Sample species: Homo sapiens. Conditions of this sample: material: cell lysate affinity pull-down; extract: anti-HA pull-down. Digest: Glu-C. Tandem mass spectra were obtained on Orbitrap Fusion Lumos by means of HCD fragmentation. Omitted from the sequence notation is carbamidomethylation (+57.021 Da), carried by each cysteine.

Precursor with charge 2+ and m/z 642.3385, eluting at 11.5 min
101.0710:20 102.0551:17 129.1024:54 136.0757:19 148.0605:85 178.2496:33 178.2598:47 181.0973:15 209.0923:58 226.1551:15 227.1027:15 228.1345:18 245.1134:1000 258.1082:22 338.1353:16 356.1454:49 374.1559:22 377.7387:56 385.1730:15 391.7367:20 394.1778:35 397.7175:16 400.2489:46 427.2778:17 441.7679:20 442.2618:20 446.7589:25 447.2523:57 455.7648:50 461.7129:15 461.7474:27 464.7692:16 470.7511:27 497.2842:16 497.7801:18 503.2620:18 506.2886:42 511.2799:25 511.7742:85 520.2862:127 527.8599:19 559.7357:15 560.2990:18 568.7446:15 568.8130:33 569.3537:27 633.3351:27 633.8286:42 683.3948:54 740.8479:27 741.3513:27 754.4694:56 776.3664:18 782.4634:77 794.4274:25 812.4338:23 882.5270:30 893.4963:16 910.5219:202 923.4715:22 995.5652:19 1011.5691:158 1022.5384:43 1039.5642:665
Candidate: ARAKAANVQEPE
Probability: 0.99
Chemical formula: C53H90N18O19
Theoretical neutral mass: 1282.6630 Da
Precursor mass error: -0.4 ppm
Intensity explained: 78%
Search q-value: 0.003
Protein match: Ribosomal RNA processing protein 1 homolog A (RRP1, P56182)
Location: 443-454
Cleavage: one end was not made by the enzyme
Residues the ladder does not order: A1-K4
Annotation: y2+ 245.1134 | b10+ 1039.5642 | b9+ 910.5219 | a10+ 1011.5691 | b10++ 520.2862 | y1+ 148.0605 | b10-NH3++ 511.7742 | b8+ 782.4634 | b9-NH3++ 447.2523 | a8+ 754.4694 | b7+ 683.3948 | b9++ 455.7648 | y3-H2O+ 356.1454 | b10-NH3+ 1022.5384 | p-NH3++ 633.8286 | b11++ 568.8130 | a9+ 882.5270 | b6+ 569.3537 | p-H2O++ 633.3351 | b9-H2O++ 446.7589 | b10-H2O++ 511.2799 | internal QE 258.1082 | y3+ 374.1559 | b8++ 391.7367 | immonium Q 101.0710 | b11-NH3++ 560.2990 | internal VQ 228.1345 | b4+ 427.2778 | immonium E 102.0551 | b9-NH3+ 893.4963 | y2-H2O+ 227.1027